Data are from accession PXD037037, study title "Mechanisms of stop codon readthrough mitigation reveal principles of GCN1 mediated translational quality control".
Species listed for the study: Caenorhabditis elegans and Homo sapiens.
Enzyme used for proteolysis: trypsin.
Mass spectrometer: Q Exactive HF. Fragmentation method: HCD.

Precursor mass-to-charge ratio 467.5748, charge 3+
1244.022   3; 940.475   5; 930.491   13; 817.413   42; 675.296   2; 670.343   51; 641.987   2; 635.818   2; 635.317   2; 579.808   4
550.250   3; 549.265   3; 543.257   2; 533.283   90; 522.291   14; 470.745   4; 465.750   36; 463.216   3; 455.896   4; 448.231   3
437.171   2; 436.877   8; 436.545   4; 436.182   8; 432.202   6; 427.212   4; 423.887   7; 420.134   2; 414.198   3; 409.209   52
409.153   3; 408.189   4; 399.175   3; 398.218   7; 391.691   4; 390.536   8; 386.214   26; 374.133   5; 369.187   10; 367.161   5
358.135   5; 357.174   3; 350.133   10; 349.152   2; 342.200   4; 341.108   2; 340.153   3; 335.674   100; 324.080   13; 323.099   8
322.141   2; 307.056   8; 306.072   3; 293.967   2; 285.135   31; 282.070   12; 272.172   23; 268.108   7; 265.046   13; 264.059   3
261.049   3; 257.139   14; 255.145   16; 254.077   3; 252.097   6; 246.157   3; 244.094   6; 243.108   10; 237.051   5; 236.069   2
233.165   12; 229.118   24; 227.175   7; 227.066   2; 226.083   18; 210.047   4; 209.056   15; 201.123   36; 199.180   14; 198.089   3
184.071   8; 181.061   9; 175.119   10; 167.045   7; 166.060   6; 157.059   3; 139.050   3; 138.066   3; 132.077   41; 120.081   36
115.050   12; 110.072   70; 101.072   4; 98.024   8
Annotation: y1 175.119 | y2 272.172 | y3 386.214 | y4 533.283 | y5 670.343 | y5^2 335.674 | y6 817.413 | y6^2 409.209 | y7 930.491 | y7^2 465.750 | y8^2 522.291 | y9^2 579.808 | b2 243.108 | b3 358.135 | y2-17 255.145 | y3-17 369.187 | y10-17^2 635.317 | b2-17 226.083 | b3-17 341.108 | int(IL-28) 199.180 | int(DI-28) 201.123 | int(IL) 227.175 | int(DI) 229.118 | int(QD) 244.094 | int(FH-28) 257.139 | int(FH) 285.135 | int(DIL) 342.200 | int(QDI) 357.174 | int(LFH) 398.218 | int(HFN) 399.175 | int(FHF) 432.202 | Imm-Q 101.072 | Imm-H 110.072 | Imm-F 120.081 | y10-17^2+i 635.818
What it could be:
1. NQDILFHFNPR: 99%
Precursor mass error: +2.1 ppm | Share of listed intensity explained: 70% | Cleavages seen: 9 of 10 | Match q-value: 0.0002 | Source protein: Galectin (lec-4, Q9GNP5) | Position in protein: 188-198 | Measured neutral mass: 1399.703 Da | Order taken from the database: N1-Q2